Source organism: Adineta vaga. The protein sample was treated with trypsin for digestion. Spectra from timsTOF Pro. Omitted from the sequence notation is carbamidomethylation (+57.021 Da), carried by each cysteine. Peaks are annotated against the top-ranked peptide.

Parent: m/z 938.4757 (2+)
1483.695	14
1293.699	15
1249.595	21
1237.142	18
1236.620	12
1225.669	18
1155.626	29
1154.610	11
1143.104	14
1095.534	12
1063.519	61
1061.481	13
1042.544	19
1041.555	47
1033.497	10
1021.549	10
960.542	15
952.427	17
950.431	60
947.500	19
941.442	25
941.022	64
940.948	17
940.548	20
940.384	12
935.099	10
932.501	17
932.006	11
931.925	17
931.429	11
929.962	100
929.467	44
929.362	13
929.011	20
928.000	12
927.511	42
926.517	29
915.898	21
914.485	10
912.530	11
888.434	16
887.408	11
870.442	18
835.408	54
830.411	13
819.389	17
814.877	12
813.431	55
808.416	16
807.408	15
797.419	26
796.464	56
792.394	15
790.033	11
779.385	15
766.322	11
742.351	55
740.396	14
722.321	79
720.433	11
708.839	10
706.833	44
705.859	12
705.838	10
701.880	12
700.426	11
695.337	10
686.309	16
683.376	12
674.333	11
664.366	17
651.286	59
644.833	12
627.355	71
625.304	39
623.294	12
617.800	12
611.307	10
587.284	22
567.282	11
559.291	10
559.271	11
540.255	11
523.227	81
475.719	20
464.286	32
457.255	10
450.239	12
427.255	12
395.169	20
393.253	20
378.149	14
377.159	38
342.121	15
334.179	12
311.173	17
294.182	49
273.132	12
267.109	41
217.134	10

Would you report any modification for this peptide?
No, none to report.

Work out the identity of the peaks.
y2 +FK 294.182 | y3 +V 393.253 | y4 +A 464.286 | y5 +Y 627.355 | y6 +W 813.431 | y7 +L 926.517 | y8 +D 1041.555 | y9 +L 1154.610 | y10 +A 1225.669 | b2 +HE 267.109 | b3 +Q 395.169 | b4 +Q 523.227 | b5 +Q 651.286 | b6 +A 722.321 | b7 +L 835.408 | b8 +D 950.431 | b8²⁺ 475.719 | b9 +L 1063.519 | b10 +W 1249.595 | b10²⁺ 625.304 | b11²⁺ +Y 706.833 | b12 +A 1483.695 | b12²⁺ 742.351 | b3-H2O 377.159 | a5 623.294 | a7 807.408 | p-H2O²⁺ 929.467 | p-NH3²⁺ 929.962 | internal YAV 334.179 | a7 iso1 808.416

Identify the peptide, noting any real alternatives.
HEQQQALDLWYAVFK [99%]

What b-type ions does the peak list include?
b2, b3, b4, b5, b6, b7, b8, b9, b10, b11 and b12.

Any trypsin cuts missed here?
Missed sites: 0.

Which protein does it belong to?
N-acetyltransferase domain-containing protein (XAT740_LOCUS35475, A0A815MJD6, Adineta ricciae), residues 11 to 25; it is shared, with other genes numbering 1.

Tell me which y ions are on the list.
y2, y3, y4, y5, y6, y7, y8, y9 and y10.